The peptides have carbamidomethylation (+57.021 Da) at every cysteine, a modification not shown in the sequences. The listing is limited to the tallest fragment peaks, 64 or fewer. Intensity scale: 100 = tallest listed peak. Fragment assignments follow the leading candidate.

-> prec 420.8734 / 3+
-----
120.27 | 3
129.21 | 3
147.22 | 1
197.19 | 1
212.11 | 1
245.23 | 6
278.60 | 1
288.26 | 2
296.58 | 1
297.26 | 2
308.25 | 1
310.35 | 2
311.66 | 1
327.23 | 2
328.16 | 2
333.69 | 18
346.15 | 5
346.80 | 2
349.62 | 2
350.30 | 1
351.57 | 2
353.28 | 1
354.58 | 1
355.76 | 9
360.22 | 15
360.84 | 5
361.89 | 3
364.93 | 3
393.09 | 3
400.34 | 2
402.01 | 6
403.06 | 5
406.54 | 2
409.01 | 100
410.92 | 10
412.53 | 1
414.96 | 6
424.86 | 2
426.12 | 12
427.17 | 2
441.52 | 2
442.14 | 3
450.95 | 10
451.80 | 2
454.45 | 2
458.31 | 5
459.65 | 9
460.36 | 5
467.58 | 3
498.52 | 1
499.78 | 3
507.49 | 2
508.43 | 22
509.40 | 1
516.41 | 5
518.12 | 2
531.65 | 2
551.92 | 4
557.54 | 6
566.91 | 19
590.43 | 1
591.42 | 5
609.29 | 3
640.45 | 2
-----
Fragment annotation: 245.23 (b2 +FP); 426.12 (b7++); 410.92 (y6++ or y3)
ID: FPPVVFYS[Phospho]PK
Match probability: 90%
Other contenders: FPPVVFY[Phospho]SPK, 5%
The site of the modification is ambiguous.
PTMs: phosphorylation on S8; Monoisotopic mass: 1259.5992 Da; Error: -0.6 ppm; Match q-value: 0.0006; Observed mass: 1259.598 Da

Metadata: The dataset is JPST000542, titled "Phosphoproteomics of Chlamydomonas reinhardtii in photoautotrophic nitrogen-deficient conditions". Conditions of this sample: organism: Chlamydomonas reinhardtii; material: cells; genotype: wild type; medium: photoautotrophic, nitrogen-deficient, air with 5% CO2. Proteins were proteolysed with trypsin. Note that the instrument was LTQ Orbitrap. Low-resolution MS/MS; allow 0.5 m/z on fragment masses.